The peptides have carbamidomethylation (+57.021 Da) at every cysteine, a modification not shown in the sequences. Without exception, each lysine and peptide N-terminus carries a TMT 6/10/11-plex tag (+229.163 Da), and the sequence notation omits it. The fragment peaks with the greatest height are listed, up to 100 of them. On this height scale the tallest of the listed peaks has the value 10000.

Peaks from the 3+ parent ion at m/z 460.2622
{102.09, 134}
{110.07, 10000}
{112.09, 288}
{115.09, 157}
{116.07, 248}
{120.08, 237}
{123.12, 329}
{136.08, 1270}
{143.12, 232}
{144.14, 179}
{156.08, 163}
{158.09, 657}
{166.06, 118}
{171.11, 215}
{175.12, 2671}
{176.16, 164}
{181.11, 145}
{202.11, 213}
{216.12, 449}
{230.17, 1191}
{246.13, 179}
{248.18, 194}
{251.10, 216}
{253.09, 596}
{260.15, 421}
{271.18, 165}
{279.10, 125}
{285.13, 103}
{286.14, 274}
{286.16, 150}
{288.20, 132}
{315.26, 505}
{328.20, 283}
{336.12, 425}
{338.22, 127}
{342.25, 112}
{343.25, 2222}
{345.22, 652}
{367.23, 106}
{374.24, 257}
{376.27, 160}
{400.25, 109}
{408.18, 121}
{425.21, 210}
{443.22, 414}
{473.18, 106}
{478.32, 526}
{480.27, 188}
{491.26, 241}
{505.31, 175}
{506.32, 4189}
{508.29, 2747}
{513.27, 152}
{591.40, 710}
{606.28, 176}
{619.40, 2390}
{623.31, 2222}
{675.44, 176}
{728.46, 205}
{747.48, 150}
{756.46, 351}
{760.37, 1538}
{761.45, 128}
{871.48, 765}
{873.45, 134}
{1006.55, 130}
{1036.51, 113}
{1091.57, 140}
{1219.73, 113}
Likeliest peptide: LYLHDYGIR, 0.99
Mods: only the fixed ones; Elemental formula: C62[13C]4H100N15[15N]O16; Calculated mass: 1377.7608 Da; Matched intensity: 86%; Bonds covered: 8 of 8; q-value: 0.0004; Protein match: Uncharacterized protein (NEMVEDRAFT_v1g10906, A7SL68); Precursor neutral mass: 1377.765 Da; Order not shown by the fragments: none
Explained peaks: 110.07 is imm(H) | 112.09 is imm(R-NH3) | 136.08 is imm(Y) | 143.12 is int. GI-CO | 158.09 is y1-NH3+ | 171.11 is int. GI | 175.12 is y1+ | 230.17 is tag ion | 246.13 is y4-NH3++ | 251.10 is int. DY-CO | 253.09 is int. HD | 271.18 is y2-NH3+ | 279.10 is int. DY | 288.20 is y2+ | 315.26 is a1+ | 328.20 is y3-NH3+ | 336.12 is int. DYG | 343.25 is b1+ | 345.22 is y3+ | 473.18 is int. HDYG | 478.32 is a2+ | 491.26 is y4-NH3+ | 506.32 is b2+ | 508.29 is y4+ | 591.40 is a3+ | 606.28 is y5-NH3+ | 619.40 is b3+ | 623.31 is y5+ | 728.46 is a4+ | 756.46 is b4+ | 760.37 is y6+ | 871.48 is b5+ | 873.45 is y7+ | 1036.51 is y8+ | 1091.57 is b7+

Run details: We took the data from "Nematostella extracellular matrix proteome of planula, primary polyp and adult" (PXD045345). The sample was taken from Nematostella vectensis. Proteins were digested with trypsin. The peptides were measured on Q Exactive.